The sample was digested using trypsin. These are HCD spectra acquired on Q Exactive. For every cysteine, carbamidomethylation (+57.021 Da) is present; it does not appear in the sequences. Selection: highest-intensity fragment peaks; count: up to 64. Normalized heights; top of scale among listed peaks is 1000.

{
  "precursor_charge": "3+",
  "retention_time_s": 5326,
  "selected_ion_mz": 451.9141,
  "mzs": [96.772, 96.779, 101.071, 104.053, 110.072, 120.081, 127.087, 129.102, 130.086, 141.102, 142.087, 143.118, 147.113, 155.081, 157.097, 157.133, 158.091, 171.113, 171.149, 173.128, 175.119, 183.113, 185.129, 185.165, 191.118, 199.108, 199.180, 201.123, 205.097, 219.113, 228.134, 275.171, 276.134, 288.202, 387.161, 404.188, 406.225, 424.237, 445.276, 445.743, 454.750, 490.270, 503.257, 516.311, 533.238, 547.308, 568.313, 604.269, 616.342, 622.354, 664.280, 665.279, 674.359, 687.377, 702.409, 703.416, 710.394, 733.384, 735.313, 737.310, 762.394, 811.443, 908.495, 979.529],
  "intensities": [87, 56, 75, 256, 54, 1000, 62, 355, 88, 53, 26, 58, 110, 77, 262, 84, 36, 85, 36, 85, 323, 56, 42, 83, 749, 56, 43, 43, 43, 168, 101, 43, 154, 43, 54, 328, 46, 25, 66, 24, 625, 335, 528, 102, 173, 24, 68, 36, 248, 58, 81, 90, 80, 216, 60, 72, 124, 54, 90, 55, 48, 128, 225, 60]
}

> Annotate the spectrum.
147.113: y1 +K; 275.171: y3 +GA; 445.276: y5 +GL; 516.311: y6 +A; 710.394: y8 +GH; 811.443: y9 +T; 406.225: y9 2+; 908.495: y10 +P; 454.750: y10 2+; 979.529: y11 +A; 490.270: y11 2+; 568.313: y13 2+ +GV; 219.113: b2 +AF; 276.134: b3 +G; 129.102: y1-H2O; 130.086: y1-NH3; 201.123: y2-NH3; 445.743: y10-H2O 2+; 191.118: a2; 143.118: int(VA-CO); 157.097: int(GV); 171.113: int(VA); 199.108: int(PT); 205.097: int(FG); 228.134: int(GVA); 110.072: immonium H; 120.081: immonium F

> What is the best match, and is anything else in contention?
AFGVAPTGHAGLGAK [0.99]

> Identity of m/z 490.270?
The signal at m/z 490.270 is annotated y11 2+: the last 11 residues (APTGHAGLGAK), charge 2+.

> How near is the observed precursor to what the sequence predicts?
Using the theoretical m/z of 451.9140, one obtains an error of +0.3 ppm.